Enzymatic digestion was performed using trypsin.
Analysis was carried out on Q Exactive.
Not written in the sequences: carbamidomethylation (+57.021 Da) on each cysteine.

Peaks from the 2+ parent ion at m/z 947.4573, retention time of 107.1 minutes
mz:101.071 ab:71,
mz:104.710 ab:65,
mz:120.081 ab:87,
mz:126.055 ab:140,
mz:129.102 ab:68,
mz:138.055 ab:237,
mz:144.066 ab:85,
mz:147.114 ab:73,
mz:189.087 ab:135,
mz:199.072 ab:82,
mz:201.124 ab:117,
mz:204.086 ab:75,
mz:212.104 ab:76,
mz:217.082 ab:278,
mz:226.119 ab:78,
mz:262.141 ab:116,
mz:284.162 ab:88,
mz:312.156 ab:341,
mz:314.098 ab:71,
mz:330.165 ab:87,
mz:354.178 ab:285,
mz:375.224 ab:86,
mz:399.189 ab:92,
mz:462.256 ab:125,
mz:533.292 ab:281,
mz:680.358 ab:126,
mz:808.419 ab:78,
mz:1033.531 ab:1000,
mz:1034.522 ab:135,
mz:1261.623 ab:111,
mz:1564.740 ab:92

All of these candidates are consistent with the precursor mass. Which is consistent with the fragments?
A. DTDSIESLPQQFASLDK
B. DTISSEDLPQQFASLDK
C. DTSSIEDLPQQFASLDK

Candidate B, DTISSEDLPQQFASLDK. b and y ions matched: 9 for A, 12 for B and 10 for C.

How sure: 99%
Matched peaks: 147.11 y1, 262.14 y2, 375.22 y3, 462.26 y4, 533.29 y5, 680.36 y6, 808.42 y7, 1033.53 y9, 1261.62 y11, 1564.74 y14, 217.08 b2, 330.17 b3, 129.10 y1-H2O, 199.07 b2-H2O, 312.16 b3-H2O, 399.19 b4-H2O, 189.09 a2, 201.12 int. IS, 226.12 int. PQ, 354.18 int. PQQ, 101.07 immonium Q, 120.08 immonium F